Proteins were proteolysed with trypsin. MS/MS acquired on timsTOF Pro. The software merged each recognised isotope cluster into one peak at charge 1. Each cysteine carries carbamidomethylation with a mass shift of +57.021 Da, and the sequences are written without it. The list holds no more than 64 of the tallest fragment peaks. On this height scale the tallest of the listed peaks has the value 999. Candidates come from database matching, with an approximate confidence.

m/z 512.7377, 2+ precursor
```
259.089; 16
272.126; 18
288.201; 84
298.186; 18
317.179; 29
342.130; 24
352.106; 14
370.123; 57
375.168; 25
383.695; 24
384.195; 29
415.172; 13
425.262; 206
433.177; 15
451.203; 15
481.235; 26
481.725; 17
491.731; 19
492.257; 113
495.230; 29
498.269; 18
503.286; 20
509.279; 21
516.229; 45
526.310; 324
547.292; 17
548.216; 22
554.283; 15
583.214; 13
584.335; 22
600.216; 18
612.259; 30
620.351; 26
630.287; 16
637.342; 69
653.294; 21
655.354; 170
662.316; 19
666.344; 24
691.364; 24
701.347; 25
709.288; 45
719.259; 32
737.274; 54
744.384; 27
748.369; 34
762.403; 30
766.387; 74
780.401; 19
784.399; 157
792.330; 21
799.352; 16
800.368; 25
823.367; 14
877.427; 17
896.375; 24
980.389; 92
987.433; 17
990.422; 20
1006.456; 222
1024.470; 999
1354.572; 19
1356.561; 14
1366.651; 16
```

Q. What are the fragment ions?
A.
288.201 y2
425.262 y3
526.310 y4
655.354 y5
784.399 y6
370.123 b3
600.216 b5
737.274 b6
509.279 y4-NH3
637.342 y5-H2O
766.387 y6-H2O
383.695 y6-H2O++
719.259 b6-H2O
342.130 a3
1024.470 prec

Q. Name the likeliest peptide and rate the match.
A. [-17.0265]-QEEETHIR
Certainty: 0.99

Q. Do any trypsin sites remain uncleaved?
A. Zero missed sites.

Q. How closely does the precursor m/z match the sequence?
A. By calculation the m/z is 512.7383, which means an error of -1.3 ppm.

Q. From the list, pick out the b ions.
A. b3, b5 and b6.